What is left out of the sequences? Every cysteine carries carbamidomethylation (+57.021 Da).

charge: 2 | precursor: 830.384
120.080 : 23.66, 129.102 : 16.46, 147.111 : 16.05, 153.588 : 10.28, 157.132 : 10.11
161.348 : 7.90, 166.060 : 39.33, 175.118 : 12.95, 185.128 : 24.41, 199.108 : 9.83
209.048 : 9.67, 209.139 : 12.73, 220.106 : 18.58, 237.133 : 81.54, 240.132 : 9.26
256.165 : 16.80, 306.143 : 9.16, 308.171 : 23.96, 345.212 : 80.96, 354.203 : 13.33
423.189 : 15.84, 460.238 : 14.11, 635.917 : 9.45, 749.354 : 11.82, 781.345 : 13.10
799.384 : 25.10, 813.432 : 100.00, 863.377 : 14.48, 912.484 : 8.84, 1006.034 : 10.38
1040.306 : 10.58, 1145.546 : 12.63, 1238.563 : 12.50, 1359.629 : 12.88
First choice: VHANFDIPDEVM[Oxidation]EK
ID confidence: strong, 90%
Modifications: oxidation on M12
Elemental formula: C72H110N18O25S
Monoisotopic mass: 1658.7610 Da
Intensity explained: 36%
Backbone bonds with an ion: 6 of 13
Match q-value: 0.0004
Fragment ions:
y1 +K	147.111
y3 +M[Oxidation]E	423.189
y7	863.377
y10 +FDI	1238.563
b2 +VH	237.133
b3 +A	308.171
y1-H2O	129.102
y7-CH4SO	799.384
y12-CH4SO	1359.629
a2	209.139
imm F	120.080

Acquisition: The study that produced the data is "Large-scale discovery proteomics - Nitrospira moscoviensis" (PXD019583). The biological source of the sample is Nitrospira moscoviensis. Sample conditions: run type: fraction series; strain: M-1; genome: NZ_CP011801.1; material: cells; medium: NOB mineral salts medium with nitrite; setting: membrane bioreactor, steady state; extract: soluble protein fraction, high pH reversed-phase fractionated; fraction: high pH fraction 3. Digestion enzyme: trypsin. Acquisition instrument: Q Exactive.